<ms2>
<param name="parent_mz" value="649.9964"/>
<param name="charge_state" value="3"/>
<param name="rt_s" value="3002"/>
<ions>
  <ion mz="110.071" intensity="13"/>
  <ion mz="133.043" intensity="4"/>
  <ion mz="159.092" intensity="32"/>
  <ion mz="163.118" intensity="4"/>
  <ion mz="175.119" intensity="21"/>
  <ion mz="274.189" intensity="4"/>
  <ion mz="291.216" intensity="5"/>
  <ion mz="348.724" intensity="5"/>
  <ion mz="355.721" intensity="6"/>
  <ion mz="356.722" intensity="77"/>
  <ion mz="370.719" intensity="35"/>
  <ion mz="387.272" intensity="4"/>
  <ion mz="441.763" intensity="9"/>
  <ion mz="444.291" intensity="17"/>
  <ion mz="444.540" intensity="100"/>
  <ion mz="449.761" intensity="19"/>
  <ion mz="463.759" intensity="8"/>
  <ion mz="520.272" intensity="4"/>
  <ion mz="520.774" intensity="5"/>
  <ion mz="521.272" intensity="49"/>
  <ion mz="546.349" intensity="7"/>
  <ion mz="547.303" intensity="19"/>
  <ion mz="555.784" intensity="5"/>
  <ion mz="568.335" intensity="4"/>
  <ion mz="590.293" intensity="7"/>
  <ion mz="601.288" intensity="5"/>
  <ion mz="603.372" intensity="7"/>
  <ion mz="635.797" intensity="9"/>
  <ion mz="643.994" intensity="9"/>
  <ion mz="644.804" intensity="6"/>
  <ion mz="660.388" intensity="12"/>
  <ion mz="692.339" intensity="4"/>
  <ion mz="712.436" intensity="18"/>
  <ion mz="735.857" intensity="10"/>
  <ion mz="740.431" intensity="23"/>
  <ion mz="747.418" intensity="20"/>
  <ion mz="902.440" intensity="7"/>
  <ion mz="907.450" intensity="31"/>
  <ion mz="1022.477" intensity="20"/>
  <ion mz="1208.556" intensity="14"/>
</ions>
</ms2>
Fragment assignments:
y_1 175.119
y_2 274.189
y_3 387.272
y_4 547.303
y_5 660.388
y_6 747.418
y_7 907.450
y_8 1022.477
y_9 1208.556
b_2 546.349
b_3 603.372
b_4 740.431
b_4++ 370.719
b_5++ 463.759
b_6++ 521.272
b_7++ 601.288
b_8++ 644.804
b_8-H2O++ 635.797
b_9-H2O++ 692.339
a_4 712.436
precursor-H2O+++ 643.994
imm. H 110.071
imm. C(cam) 133.043
imm. W 159.092
Candidate sequences:
1. [+144.1021]-K[+144.1021]EGHWDC[+57.0215]SIC[+57.0215]LVR (0.99)
PTMs: an iTRAQ 4-plex tag on the N-terminus, an iTRAQ 4-plex tag on K1, carbamidomethylation on C7 and carbamidomethylation on C10
Molecular formula: C78[13C]6H134N24[15N]2O23S2
Calculated mass: 1946.9699 Da
Protein's organism: Homo sapiens
Stretches of unproven order: K1-E2

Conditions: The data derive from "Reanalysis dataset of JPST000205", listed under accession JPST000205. Sample species: Homo sapiens. Conditions of this sample: strain: HCT116; material: cells; health: colorectal cancer; itraq mix: metastatic clone (116, 117) vs non-metastatic parent clone (114, 115). Protease: trypsin. The instrument was LTQ Orbitrap Velos.